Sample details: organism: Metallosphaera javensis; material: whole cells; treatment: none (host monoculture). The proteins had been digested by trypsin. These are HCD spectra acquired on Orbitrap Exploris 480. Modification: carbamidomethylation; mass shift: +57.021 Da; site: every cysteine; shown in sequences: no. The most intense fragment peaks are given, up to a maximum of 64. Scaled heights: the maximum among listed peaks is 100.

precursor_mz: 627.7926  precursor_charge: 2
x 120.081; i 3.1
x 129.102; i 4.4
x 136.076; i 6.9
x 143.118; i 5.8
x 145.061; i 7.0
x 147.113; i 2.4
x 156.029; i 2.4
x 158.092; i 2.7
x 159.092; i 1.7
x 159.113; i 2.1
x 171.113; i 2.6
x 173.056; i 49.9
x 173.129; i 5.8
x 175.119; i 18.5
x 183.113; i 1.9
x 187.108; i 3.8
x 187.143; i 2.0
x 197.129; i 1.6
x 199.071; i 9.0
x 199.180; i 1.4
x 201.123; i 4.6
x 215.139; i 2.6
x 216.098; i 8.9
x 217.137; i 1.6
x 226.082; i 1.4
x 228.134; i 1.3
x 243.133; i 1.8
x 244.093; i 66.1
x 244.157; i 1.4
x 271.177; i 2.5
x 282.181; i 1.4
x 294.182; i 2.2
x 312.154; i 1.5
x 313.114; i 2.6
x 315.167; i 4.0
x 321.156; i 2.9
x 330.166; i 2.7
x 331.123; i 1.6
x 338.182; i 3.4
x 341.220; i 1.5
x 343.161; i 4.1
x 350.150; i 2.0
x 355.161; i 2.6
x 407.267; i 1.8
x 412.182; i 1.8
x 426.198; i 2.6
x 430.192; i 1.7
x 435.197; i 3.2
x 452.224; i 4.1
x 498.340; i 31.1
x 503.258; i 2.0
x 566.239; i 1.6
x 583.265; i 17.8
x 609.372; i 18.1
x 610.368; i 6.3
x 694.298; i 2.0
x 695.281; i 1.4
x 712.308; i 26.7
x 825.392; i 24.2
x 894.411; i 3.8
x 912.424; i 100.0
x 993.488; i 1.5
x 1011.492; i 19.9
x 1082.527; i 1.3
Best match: DGAVSLEMNYR (0.99)
Matched intensity: 80%; Cleavages seen: 9 of 10; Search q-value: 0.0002; Observed mass: 1253.571 Da; Order taken from the database: D1-G2
Peak assignments: Imm-Y at 136.08, int. AV-CO at 143.12, a2 at 145.06, y1-NH3 at 158.09, int. VS-CO at 159.11, int. AV at 171.11, b2 at 173.06, int. SL-CO at 173.13, y1 at 175.12, int. SL-H2O at 183.11, int. VS at 187.11, int. SL at 201.12, int. LE-CO at 215.14, a3 at 216.10, b3-H2O at 226.08, int. GAV at 228.13, int. LE at 243.13, b3 at 244.09, int. SLE-H2O at 312.15, a4 at 315.17, y2-NH3 at 321.16, int. SLE at 330.17, y2 at 338.18, b4 at 343.16, b5-H2O at 412.18, b5 at 430.19, y3-NH3 at 435.20, y3 at 452.22, y4-NH3 at 566.24, y4 at 583.27, y5-H2O at 694.30, y5-NH3 at 695.28, y5 at 712.31, y6 at 825.39, y7-H2O at 894.41, y7 at 912.42, y8-H2O at 993.49, y8 at 1011.49, y9 at 1082.53